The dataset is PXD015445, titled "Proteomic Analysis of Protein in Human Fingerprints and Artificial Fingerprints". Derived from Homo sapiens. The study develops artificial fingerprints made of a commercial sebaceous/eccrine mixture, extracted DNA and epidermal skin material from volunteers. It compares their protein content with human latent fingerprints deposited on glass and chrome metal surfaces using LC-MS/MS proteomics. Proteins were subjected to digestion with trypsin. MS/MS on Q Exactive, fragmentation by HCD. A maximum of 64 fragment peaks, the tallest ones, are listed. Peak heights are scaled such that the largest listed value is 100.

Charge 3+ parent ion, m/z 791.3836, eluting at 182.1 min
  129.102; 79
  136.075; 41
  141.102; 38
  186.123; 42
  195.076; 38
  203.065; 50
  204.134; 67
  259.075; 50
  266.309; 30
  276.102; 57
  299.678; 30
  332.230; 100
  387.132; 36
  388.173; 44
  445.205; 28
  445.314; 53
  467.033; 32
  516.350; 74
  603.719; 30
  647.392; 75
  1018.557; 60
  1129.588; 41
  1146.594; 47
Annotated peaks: 332.230 -> y2 +K[+57.0215]K; 445.314 -> y3 +L; 516.350 -> y4 +A; 647.392 -> y5 +M; 1018.557 -> y8 +EEL; 203.065 -> b2 +SD; 129.102 -> y1-H2O; 1129.588 -> y9-NH3; 276.102 -> internal M[+15.9949]Q; 136.075 -> immonium Y
Best hit: SDLEM[+15.9949]QYETLQEELMALK[+57.0215]K (30%); or SDLEM[+15.9949]QYETLQEELMALKK[+57.0215] (10%)
Measured neutral mass: 2371.129 Da